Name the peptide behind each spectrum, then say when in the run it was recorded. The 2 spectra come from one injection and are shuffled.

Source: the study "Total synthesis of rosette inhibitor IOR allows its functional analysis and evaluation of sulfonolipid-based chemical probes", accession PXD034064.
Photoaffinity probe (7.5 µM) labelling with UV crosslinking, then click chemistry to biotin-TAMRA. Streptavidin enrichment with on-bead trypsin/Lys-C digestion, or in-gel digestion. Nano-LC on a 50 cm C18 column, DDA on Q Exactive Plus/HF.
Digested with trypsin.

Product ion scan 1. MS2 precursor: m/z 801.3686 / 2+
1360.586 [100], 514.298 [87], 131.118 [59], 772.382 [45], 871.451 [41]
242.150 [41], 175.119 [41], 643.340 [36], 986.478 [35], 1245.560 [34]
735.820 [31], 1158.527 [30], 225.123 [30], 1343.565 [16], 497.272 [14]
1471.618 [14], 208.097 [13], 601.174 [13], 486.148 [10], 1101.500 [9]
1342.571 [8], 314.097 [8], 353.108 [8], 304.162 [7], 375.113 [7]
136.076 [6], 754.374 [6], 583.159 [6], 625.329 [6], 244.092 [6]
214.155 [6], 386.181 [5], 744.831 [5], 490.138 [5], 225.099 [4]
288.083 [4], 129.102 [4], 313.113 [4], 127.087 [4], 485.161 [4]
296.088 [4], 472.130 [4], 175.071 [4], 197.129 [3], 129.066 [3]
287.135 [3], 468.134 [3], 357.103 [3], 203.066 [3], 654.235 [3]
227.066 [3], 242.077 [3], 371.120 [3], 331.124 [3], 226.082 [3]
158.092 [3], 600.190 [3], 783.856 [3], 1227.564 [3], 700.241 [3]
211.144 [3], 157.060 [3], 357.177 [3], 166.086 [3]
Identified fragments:
158.092  y1-NH3
175.071  int(N[+0.9840]S-CO)
175.119  y1
203.066  int(N[+0.9840]S)
211.144  int(PL)
214.155  a2
225.123  b2-NH3
242.150  b2
244.092  int(QN[+0.9840])
287.135  y2-NH3
288.083  int(GDD)
304.162  y2
313.113  int(QN[+0.9840]S-H2O)
331.124  int(QN[+0.9840]S)
357.177  b3
375.113  int(N[+0.9840]SGD)
497.272  y4-NH3
514.298  y4
625.329  y5-H2O
643.340  y5
735.820  y13-H2O++
744.831  y13++
754.374  y6-H2O
772.382  y6
871.451  y7
986.478  y8
1101.500  y9
1158.527  y10
1245.560  y11
1342.571  y12-H2O
1343.565  y12-NH3
1360.586  y12
1471.618  y13-NH3
Best hit: IQN[+0.9840]SGDDVEEPLER
Estimated confidence: very strong, 99%
Could also be: none
Recorded at 46.8 min

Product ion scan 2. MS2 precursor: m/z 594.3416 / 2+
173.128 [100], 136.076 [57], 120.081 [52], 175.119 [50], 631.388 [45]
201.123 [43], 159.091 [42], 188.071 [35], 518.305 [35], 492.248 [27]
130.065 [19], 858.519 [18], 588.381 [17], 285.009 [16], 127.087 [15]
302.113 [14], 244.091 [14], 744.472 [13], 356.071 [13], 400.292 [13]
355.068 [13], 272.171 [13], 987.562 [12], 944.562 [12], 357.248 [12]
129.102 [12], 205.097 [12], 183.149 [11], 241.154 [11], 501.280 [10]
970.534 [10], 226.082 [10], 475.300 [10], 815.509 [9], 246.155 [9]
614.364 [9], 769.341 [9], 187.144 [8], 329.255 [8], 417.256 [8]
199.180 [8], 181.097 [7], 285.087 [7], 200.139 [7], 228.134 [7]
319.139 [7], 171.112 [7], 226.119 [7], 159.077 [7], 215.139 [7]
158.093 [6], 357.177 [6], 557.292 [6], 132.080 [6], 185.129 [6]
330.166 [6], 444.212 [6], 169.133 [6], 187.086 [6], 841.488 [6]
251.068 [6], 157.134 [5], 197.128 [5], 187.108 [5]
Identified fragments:
158.093  y1-NH3
173.128  a2
175.119  y1
201.123  b2
246.155  y2
330.166  b3
357.177  int(LEN)
417.256  y3
444.212  b4
501.280  y4-NH3
518.305  y4
557.292  b5
614.364  y5-NH3
631.388  y5
744.472  y6
841.488  y7-NH3
858.519  y7
970.534  y8-NH3
987.562  y8
Best hit: SLENLLTK[+43.0058]AR
Estimated confidence: strong, 90%
Could also be: none
Recorded at 62.6 min